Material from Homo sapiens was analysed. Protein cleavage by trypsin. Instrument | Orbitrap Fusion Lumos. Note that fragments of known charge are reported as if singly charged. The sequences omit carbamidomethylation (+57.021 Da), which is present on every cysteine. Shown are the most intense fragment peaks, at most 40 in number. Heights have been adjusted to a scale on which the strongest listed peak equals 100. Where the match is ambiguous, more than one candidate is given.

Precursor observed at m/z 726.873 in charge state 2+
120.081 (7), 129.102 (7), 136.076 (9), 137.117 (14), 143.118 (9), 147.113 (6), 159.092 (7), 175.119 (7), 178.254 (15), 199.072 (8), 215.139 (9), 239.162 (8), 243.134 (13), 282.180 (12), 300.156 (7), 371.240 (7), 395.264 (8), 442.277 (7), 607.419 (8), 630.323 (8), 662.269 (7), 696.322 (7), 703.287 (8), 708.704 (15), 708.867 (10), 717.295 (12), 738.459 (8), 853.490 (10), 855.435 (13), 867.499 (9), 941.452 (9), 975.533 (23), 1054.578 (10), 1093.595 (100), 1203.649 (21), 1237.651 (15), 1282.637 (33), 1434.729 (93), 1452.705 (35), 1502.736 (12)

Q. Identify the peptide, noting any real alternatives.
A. QSGSPEEMVLLPR[Label:13C(6)15N(4)]
Posterior probability: 0.99

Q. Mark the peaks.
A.
199.072  b2-NH3
282.180  y2
395.264  y3
607.419  y5
738.459  y6
867.499  y7
1093.595  y9
1237.651  y11

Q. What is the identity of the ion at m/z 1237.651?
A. What appears at m/z 1237.651 is y11, namely the last 11 residues (GSPEEMVLLPR), charge 1+.

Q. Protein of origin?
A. Intermembrane lipid transfer protein VPS13C (VPS13C, Q709C8), residues 2992 to 3004.